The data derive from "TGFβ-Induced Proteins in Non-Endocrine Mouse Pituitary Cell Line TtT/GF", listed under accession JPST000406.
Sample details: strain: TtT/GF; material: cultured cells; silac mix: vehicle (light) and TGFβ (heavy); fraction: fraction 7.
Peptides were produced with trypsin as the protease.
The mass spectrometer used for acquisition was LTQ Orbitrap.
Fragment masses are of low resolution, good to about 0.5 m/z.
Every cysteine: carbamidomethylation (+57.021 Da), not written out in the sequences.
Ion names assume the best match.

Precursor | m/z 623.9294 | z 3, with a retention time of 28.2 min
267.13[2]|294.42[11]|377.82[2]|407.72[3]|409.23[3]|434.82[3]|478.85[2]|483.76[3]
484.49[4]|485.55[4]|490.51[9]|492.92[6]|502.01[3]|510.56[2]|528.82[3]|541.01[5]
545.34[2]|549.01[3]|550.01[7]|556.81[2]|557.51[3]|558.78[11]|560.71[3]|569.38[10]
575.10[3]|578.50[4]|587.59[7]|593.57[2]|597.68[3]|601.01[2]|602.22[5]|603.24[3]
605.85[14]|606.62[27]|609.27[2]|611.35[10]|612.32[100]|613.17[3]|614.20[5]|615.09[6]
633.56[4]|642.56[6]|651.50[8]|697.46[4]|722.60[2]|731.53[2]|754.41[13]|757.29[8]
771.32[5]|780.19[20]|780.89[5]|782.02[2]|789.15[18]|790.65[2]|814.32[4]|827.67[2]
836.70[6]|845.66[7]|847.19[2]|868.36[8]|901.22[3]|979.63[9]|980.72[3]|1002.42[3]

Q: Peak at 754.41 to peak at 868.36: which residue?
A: The gap comes to 113.95. The residue that fits is asparagine (N), residue mass 114.04.

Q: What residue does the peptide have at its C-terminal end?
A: Arginine [R].

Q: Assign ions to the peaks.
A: 294.42 is y(2) +IR(+6), 409.23 is y(3) +D, 569.38 is y(4) +C, 697.46 is y(5) +Q, 754.41 is y(6) +G, 868.36 is y(7) +N, 528.82 is y(9)++ +ST, 757.29 is b(6), 814.32 is b(7) +G, 901.22 is b(8) +S, 1002.42 is b(9) +T, 558.78 is b(10)++ +N, 651.50 is b(12)++ +GQ, 780.19 is b(14)-H2O++ or b(14)-NH3++, 789.15 is b(14)++ or y(14)-H2O++

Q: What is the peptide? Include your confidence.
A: CDCHALGSTNGQCDIR(+6)
How sure: 0.99

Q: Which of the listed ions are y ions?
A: y2, y3, y4, y5, y6, y7 and y9.